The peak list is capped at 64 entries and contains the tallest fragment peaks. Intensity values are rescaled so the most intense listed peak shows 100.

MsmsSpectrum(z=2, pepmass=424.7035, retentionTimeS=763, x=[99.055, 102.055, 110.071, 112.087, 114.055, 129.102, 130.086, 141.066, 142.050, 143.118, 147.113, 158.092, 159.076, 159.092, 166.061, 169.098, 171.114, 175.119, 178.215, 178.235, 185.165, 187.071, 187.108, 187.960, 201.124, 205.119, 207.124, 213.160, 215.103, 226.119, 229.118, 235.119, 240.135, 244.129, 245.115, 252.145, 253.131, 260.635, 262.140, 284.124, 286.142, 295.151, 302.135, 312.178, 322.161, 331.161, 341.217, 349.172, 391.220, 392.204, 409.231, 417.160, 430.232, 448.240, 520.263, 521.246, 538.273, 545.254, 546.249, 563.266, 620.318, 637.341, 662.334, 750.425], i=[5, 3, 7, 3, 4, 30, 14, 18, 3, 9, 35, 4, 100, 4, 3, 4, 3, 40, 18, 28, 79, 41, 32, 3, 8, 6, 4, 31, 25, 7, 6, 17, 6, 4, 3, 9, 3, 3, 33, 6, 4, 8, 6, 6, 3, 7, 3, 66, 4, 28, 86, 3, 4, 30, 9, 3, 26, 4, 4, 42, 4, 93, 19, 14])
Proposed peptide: DAVDVSDK
Reliability: 99%
Modified residues: none
Peaks accounted for:
159.08,a2
349.17,y3
563.27,y5
187.07,b2
147.11,y1
262.14,y2
448.24,y4
129.10,y1-H2O
662.33,y6
130.09,y1-NH3
331.16,y3-H2O
302.14,internal DVS
284.12,internal DVS-H2O
244.13,y2-H2O
430.23,y4-H2O
545.25,y5-H2O
286.14,b3
245.12,y2-NH3
417.16,internal DVSD

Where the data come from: Organism(s): Arabidopsis thaliana. The study asks whether the Arabidopsis histone chaperone ASF1 works with the HIRA (H3.3) or CAF-1 (H3.1) deposition pathway. Immunoprecipitation-mass spectrometry of tagged ASF1A and ASF1B from inflorescences identified interacting proteins, alongside genetic, chromatin and transcriptomic analyses of asf1 mutants. Sample details: strain: Col-0; method: IP-MS, 140 min gradient, Orbitrap. Proteolysis was carried out with trypsin. Fragmentation type: HCD.